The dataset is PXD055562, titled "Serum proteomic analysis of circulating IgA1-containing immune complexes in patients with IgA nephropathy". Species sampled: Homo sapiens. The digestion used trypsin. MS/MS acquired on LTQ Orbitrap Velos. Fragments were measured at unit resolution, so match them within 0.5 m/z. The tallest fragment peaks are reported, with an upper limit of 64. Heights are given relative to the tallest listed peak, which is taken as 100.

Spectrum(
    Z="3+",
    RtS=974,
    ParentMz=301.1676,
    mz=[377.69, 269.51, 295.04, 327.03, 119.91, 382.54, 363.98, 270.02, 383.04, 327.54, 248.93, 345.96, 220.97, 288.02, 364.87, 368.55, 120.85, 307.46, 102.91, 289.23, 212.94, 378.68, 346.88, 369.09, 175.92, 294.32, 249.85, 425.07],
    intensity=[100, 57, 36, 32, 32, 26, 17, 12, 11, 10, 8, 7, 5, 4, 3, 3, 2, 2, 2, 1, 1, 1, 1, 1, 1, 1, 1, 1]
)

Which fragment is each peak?
y2+ = 288.02, y4++ = 269.51, y5++ = 327.03, y6++ = 377.69, b2+ = 248.93, b3+ = 363.98, y6-H2O++ = 368.55, b3-H2O+ = 345.96, a2+ = 220.97, precursor-H2O+++ = 295.04, imm. F = 119.91, b3+ isotope = 364.87

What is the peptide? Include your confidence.
1. FTDLHLR - 0.99

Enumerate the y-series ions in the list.
y2, y4, y5 and y6.

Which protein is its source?
Apolipoprotein B-100 (APOB, P04114), residues 3983 to 3989.

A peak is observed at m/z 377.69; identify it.
The ion at m/z 377.69 is y6++, corresponding to the last 6 residues (TDLHLR), charge 2+.